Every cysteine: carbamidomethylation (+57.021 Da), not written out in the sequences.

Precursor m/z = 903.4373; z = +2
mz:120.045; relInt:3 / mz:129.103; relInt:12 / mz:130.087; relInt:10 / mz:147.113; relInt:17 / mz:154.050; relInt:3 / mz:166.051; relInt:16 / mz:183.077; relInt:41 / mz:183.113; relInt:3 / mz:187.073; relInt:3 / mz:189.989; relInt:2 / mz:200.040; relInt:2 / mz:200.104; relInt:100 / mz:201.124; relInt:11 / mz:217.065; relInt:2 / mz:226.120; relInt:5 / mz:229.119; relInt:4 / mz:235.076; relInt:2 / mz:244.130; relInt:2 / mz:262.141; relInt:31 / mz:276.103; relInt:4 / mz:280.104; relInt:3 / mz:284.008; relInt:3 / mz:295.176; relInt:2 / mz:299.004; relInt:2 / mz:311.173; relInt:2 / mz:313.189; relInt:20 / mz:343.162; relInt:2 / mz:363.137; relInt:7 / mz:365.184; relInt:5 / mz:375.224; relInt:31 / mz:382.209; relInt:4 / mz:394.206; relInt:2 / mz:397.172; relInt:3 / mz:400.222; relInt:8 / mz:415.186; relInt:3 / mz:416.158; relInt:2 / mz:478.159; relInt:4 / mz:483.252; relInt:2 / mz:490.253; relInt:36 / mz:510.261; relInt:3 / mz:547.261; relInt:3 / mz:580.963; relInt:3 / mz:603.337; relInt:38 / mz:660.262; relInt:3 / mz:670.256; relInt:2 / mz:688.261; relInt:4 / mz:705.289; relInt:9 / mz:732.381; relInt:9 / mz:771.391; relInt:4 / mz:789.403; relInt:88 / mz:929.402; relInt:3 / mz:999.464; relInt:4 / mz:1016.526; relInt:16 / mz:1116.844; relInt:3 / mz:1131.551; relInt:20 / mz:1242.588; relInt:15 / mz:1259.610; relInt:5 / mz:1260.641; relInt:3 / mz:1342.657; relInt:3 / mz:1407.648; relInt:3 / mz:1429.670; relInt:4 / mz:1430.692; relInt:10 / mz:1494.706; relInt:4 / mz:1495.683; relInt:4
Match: AQLSM[+15.9949]QDNIGELDLDK (0.99)
Mods: oxidation on M5
Mass error: +4.8 ppm
Cleavages seen: 13 of 15
Measured neutral mass: 1804.860 Da
Order taken from the database: A1-Q2, N8-I9
Fragment matches:
200.104	b2
789.403	y7
183.077	b2-NH3
603.337	y5
490.253	y4
262.141	y2
375.224	y3
1131.551	y10
313.189	b3
147.113	y1
1016.526	y9
1242.588	y11-NH3
129.103	y1-H2O
201.124	int(LS)
130.087	y1-NH3
732.381	y6
400.222	b4
363.137	int(SM[+15.9949]Q)
1259.610	y11
229.119	int(LD)
276.103	int(M[+15.9949]Q)
382.209	b4-H2O
999.464	b9-H2O
771.391	y7-H2O
478.159	int(SM[+15.9949]QD)
1342.657	y12-CH4SO
415.186	int(GELD)
187.073	int(GE)
547.261	b5
183.113	int(LS-H2O)
244.130	y2-H2O
235.076	int(SM[+15.9949])
343.162	int(DNI)
217.065	int(SM[+15.9949]-H2O)
295.176	b3-H2O

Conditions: Sample origin: Homo sapiens. Fragmented using HCD.